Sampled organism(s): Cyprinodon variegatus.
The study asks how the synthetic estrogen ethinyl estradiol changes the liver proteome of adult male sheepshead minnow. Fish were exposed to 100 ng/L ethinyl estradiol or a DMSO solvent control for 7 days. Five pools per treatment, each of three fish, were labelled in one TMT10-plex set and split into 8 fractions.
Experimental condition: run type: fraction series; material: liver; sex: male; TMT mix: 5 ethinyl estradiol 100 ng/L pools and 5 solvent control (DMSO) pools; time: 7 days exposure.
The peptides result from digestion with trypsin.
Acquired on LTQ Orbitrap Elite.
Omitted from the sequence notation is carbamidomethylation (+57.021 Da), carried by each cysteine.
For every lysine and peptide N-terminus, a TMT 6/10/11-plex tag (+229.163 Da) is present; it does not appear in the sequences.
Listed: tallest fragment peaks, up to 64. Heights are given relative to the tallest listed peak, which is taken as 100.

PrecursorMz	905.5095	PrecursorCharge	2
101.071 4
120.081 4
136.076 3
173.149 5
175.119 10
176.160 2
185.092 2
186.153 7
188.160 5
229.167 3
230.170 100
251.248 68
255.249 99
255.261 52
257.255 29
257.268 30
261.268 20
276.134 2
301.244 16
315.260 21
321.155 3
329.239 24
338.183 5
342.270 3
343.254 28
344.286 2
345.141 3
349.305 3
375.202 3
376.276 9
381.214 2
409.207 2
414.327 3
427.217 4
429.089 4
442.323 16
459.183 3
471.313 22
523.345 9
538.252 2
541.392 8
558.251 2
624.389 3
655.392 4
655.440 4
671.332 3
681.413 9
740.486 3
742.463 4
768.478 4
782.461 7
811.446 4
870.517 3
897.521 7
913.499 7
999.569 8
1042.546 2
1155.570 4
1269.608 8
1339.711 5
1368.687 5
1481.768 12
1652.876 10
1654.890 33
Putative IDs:
- VLVNSQEVQFVYR | near certain, 99%
Mass error: +3.1 ppm | Bonds covered: 9 of 12 | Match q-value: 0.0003 | Taxon: Cyprinodon variegatus
Fragment matches:
101.071	imm Q
120.081	imm F
136.076	imm Y
175.119	y1
230.170	whole tag
301.244	a1
321.155	y2-NH3
329.239	b1
338.183	y2
414.327	a2
442.323	b2
541.392	b3
655.440	b4
742.463	b5
811.446	y6
870.517	b6
999.569	b7
1155.570	y9
1269.608	y10
1368.687	y11
1481.768	y12